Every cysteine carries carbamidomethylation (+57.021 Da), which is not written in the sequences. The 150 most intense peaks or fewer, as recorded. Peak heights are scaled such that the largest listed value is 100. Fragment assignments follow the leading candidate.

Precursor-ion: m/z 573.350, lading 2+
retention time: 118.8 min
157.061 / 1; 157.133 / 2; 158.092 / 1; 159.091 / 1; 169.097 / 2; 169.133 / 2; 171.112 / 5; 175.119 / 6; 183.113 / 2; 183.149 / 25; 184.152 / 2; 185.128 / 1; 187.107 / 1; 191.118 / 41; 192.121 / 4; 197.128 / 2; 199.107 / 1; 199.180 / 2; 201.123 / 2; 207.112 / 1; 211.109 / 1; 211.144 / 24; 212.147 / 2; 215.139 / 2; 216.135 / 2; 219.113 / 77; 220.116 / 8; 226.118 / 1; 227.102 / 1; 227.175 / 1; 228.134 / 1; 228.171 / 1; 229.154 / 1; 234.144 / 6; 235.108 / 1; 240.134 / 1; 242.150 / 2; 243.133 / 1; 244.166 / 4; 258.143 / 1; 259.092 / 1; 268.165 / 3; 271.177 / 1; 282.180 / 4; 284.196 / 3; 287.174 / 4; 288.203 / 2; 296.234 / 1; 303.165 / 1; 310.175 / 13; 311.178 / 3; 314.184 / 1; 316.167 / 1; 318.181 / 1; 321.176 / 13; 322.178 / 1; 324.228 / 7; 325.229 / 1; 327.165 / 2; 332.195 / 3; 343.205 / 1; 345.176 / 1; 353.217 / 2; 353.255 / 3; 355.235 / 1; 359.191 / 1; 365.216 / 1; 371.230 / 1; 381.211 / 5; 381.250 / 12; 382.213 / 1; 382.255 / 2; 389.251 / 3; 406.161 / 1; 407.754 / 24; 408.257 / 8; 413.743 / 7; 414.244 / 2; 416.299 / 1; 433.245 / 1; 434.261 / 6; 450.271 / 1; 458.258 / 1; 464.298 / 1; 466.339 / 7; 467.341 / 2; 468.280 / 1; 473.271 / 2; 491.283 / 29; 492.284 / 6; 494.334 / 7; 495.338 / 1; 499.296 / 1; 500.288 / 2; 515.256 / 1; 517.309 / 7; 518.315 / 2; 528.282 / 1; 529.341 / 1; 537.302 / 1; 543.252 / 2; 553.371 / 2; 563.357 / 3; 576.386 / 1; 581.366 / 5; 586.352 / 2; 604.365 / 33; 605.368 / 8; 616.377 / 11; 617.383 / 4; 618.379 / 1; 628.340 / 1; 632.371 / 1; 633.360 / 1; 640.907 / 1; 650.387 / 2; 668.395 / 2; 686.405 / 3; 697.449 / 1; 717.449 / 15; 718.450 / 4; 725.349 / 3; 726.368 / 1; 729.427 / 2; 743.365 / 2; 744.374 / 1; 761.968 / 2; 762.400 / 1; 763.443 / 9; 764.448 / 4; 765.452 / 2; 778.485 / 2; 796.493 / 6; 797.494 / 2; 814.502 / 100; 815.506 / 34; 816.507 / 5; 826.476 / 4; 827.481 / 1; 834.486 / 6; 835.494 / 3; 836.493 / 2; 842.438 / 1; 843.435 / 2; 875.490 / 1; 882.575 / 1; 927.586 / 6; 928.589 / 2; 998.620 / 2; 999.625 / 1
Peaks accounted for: [(234.144, "y2 +SK"), (321.176, "y3 +S"), (434.261, "y4 +L"), (491.283, "y5 +G"), (604.365, "y6 +I"), (717.449, "y7 +L"), (814.502, "y8 +P"), (407.754, "y8^2"), (927.586, "y9 +I"), (464.298, "y9^2"), (998.620, "y10 +A"), (219.113, "b2 +FA"), (332.195, "b3 +I"), (216.135, "y2-H2O"), (303.165, "y3-H2O"), (473.271, "y5-H2O"), (586.352, "y6-H2O"), (796.493, "y8-H2O"), (314.184, "b3-H2O"), (191.118, "a2"), (157.133, "int. AI-CO"), (171.112, "int. IG"), (183.113, "int. LS-H2O"), (183.149, "int. IP-CO"), (185.128, "int. AI"), (199.180, "int. LI-CO"), (201.123, "int. LS"), (211.144, "int. IP"), (227.175, "int. LI"), (240.134, "int. GLS-H2O"), (258.143, "int. GLS"), (282.180, "int. AIP"), (284.196, "int. LIG"), (324.228, "int. IPL"), (345.176, "int. GLSS"), (371.230, "int. IGLS"), (381.250, "int. PLIG"), (494.334, "int. PLIGL"), (581.366, "int. PLIGLS"), (184.152, "int. IP-CO 13C"), (192.121, "a2 13C"), (212.147, "int. IP 13C"), (220.116, "b2 13C"), (322.178, "y3 13C"), (325.229, "int. IPL 13C"), (382.255, "int. PLIG 13C"), (408.257, "y8^2 13C"), (492.284, "y5 13C"), (495.338, "int. PLIGL 13C"), (605.368, "y6 13C"), (718.450, "y7 13C"), (797.494, "y8-H2O 13C"), (815.506, "y8 13C"), (816.507, "y8 13C2"), (928.589, "y9 13C"), (999.625, "y10 13C")]
Peptide call: FAIPLIGLSSK
How sure: secure
Alternatives: n/a
PTMs: none
Explained intensity: 74%
Backbone bonds with an ion: 9 of 10
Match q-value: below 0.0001
Protein: Arabinose 5-phosphate isomerase (kdsD, Q5LWM9)
Protein positions: 117-127
Species: Ruegeria pomeroyi
Measured neutral mass: 1144.685 Da
Order taken from the database: S10-K11

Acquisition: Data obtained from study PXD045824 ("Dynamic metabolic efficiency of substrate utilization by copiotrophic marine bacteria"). The study covers Alteromonas macleodii and Ruegeria pomeroyi DSS-3. Sample details: strain: DSS-3; material: cells; medium: acetate. Digestion: trypsin. Instrument = Orbitrap Fusion.